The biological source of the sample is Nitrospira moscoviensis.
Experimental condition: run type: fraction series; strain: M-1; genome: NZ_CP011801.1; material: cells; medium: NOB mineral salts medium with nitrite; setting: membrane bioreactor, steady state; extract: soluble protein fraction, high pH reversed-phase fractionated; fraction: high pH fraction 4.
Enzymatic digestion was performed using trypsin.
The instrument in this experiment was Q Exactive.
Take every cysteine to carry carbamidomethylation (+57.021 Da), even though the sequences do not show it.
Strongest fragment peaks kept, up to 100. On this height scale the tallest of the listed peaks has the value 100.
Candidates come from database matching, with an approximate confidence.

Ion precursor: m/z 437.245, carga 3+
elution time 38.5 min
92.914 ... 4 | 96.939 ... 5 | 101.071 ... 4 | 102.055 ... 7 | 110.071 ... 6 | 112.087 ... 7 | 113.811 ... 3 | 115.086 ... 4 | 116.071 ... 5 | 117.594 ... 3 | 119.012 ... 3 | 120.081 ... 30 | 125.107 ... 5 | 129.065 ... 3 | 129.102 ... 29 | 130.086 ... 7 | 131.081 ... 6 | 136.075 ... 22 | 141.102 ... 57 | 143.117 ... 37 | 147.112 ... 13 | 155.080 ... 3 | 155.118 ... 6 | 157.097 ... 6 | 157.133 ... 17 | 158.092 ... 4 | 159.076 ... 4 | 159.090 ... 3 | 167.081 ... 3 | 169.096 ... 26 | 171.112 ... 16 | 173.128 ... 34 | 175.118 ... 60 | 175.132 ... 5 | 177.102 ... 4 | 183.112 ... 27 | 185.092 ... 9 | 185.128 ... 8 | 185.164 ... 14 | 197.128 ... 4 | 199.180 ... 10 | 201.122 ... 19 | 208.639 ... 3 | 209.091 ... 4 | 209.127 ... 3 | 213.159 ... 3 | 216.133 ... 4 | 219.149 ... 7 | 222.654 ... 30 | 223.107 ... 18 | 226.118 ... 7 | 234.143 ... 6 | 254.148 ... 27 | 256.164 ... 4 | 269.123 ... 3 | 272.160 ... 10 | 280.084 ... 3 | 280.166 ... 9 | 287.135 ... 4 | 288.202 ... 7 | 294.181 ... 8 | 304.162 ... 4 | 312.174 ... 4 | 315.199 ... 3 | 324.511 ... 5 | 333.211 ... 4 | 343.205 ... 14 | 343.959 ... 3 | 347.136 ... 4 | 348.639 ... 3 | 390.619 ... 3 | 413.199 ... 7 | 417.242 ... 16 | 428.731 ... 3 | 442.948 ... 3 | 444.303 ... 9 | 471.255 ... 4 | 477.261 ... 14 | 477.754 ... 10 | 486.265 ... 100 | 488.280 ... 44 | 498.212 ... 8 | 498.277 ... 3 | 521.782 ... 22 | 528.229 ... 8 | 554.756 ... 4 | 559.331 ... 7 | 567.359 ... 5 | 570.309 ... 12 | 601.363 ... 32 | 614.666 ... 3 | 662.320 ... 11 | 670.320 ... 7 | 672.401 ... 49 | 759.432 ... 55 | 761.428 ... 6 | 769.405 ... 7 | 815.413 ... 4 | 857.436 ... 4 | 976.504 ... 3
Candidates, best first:
1. VAPAPSLDDIRR (very high, 99%)
Cleavages seen: 6 of 11; Source protein: Nicotinate phosphoribosyltransferase (pncB, A0A0K2GH92); Organism: Nitrospira moscoviensis
Matched peaks:
112.09  Imm-R-NH3
143.12  a2+
158.09  y1-NH3+
171.11  b2+
175.12  y1+
222.65  y3++
280.17  y4++
413.20  int PSLD
428.73  y7-H2O++
444.30  y3+
477.26  y8-H2O++
477.75  y8-NH3++
486.27  y8++
521.78  y9++
528.23  int PSLDD
559.33  y4+
570.31  y10++
857.44  y7-NH3+
Apparently also in the isolation window: LSALALER [z=2] - b2+ 201.12, b3+ 272.16, y2+ 304.16, y3+ 417.24, y4+ 488.28, y5+ 601.36, y6+ 672.40, y7+ 759.43